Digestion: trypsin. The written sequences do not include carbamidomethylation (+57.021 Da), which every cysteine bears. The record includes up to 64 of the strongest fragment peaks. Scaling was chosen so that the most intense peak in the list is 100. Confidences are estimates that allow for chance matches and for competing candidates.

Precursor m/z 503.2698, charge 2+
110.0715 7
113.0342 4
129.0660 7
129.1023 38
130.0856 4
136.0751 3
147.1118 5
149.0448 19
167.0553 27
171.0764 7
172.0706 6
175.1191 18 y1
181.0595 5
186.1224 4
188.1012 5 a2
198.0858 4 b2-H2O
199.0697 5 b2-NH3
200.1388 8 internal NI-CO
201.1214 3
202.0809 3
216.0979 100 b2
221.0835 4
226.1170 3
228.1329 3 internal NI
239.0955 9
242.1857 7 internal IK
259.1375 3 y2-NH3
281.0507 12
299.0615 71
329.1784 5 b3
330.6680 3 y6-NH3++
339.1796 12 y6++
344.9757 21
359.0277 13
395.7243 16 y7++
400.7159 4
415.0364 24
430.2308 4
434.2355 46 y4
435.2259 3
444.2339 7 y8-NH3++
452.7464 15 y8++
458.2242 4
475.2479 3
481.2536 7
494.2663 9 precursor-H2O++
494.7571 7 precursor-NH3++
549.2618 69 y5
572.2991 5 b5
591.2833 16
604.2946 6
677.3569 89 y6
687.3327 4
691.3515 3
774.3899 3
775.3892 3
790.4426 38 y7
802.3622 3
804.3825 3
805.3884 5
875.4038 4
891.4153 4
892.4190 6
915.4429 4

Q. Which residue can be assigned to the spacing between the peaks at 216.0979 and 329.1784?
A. The match is leucine or isoleucine (L/I): gap 113.0805, residue mass 113.0841.

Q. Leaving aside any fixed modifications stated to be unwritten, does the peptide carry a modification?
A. No, none to report.

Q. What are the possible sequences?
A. TNIKDGTTR (almost certain, 99%)

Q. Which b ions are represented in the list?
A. b2, b3 and b5.

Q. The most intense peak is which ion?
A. The m/z 216.0979 peak is b2, meaning the first 2 residues (TN), charge 1+.